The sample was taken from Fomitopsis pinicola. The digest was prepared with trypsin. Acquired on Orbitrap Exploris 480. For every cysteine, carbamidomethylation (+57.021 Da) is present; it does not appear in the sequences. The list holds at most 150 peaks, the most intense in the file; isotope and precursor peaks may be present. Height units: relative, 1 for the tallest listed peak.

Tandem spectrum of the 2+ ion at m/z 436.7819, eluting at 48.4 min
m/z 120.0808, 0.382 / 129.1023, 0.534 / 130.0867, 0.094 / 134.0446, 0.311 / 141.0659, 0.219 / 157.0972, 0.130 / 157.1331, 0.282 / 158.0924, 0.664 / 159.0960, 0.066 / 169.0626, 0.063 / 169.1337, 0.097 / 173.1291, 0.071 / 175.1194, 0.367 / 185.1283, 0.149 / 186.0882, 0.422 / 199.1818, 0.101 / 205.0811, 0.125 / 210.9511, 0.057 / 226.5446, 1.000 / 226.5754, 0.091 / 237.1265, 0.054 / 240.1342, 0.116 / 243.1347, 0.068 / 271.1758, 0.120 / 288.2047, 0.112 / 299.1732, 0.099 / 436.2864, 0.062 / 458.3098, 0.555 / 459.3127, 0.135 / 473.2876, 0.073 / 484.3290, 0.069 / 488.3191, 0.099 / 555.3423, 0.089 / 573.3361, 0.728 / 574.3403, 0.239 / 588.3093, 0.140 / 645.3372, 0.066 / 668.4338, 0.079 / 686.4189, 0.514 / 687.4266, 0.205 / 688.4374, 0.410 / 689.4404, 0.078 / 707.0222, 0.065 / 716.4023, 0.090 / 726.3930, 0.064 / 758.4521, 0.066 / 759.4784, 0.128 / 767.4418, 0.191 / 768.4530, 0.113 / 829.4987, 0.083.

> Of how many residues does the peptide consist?
The peptide is 8 residues long.

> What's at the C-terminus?
Arginine, symbol R.

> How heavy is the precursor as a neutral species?
It comes to 871.549 Da, via (m/z − 1.00728) × 2.

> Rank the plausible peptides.
LASLTVLR [99%]

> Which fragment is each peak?
y1: 175.1194
y2: 288.2047
y4: 488.3191
y6: 688.4374
y7: 759.4784
b2: 185.1283
y1-NH3: 158.0924
y2-NH3: 271.1758
a2: 157.1331
y1-NH3 13C: 159.0960
y6 13C: 689.4404
Further peaks fit a co-eluting peptide: NAIDGLIR, 2+, precursor 436.25. Ions: b2 186.0882, b3 299.1732, y4 458.3098, y5 573.3361, y6 686.4189